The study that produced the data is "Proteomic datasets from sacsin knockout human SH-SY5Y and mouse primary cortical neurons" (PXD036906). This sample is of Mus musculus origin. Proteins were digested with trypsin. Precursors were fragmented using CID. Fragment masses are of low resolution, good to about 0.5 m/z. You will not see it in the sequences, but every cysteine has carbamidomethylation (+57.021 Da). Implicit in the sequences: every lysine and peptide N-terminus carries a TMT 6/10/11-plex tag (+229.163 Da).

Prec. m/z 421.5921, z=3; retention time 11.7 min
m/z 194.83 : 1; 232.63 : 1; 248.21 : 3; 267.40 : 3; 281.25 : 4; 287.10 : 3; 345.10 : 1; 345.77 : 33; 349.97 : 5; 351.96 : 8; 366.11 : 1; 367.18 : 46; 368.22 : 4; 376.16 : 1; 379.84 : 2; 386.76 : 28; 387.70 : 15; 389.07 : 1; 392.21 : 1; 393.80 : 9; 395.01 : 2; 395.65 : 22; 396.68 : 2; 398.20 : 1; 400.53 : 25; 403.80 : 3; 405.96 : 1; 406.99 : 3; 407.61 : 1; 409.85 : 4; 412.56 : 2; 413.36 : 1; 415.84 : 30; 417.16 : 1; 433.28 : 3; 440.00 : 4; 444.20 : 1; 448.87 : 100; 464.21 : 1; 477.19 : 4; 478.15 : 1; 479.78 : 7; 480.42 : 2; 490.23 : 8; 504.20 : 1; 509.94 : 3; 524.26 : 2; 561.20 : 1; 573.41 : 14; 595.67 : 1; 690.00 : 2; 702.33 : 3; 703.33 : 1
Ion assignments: 477.19 [y2 +TK], 702.33 [y4 +PQ], 351.96 [y4++], 400.53 [y5++ +P], 448.87 [y6++ +P], 367.18 [b1 +H], 281.25 [b3++ +PP], 393.80 [b5++ +PQ], 415.84 [parent-H2O+++], 368.22 [b1 iso1], 478.15 [y2 iso1], 703.33 [y4 iso1]
Sequences that fit:
1. HPPPQTK - 95%
Modifications: only the fixed ones
Calculated mass: 1261.7549 Da
Precursor mass error: -0.3 ppm
Intensity explained: 55%
Bond coverage: 4 of 6
Observed mass: 1261.754 Da
Residues the ladder does not order: P4-Q5, T6-K7